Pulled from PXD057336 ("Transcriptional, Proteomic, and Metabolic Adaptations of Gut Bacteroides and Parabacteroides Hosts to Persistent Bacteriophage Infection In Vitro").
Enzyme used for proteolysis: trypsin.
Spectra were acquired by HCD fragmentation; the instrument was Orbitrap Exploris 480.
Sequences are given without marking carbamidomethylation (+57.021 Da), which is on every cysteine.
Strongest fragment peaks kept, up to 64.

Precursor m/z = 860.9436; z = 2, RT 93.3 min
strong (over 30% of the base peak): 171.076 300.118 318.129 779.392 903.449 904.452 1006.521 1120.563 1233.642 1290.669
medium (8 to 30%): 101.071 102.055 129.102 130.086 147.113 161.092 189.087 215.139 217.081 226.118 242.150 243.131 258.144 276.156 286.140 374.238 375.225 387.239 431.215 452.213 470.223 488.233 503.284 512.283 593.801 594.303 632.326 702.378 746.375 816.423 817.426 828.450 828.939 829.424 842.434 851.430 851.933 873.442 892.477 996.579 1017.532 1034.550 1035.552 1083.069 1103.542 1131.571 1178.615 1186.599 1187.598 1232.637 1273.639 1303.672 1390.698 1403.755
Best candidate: STELGLNNIFEQVEK
Assignment confidence: near certain, 99%
PTMs: none; Formula: C75H121N19O27; Theoretical neutral mass: 1719.8679 Da; Backbone bonds with an ion: 14 of 14; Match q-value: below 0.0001; Protein match: N-acetylneuraminate synthase (EAJ06_12430, A0A4Q5HCX6); Protein positions: 71-85; Species: Bacteroides intestinalis; Observed mass: 1719.873 Da; Order not fixed by the main ion series: none
Fragment assignments: y(11) = 1290.67, b(3)-H2O = 300.12, y(9) = 1120.56, y(6) = 779.39, b(3) = 318.13, y(10) = 1233.64, b(2)-H2O = 171.08, y(8) = 1006.52, y(1) = 147.11, y(1)-H2O = 129.10, b(2) = 189.09, y(7) = 892.48, y(5) = 632.33, y(12) = 1403.76, y(2) = 276.16, y(4) = 503.28, p-H2O++ = 851.93, imm E = 102.06, b(5)-H2O = 470.22, y(3) = 375.23, b(5) = 488.23, b(4) = 431.22, y(2)-H2O = 258.14, y(11)-NH3 = 1273.64, y(14)++ = 817.43, y(1)-NH3 = 130.09, a(2) = 161.09, y(12)++ = 702.38, imm Q = 101.07, y(9)-NH3 = 1103.54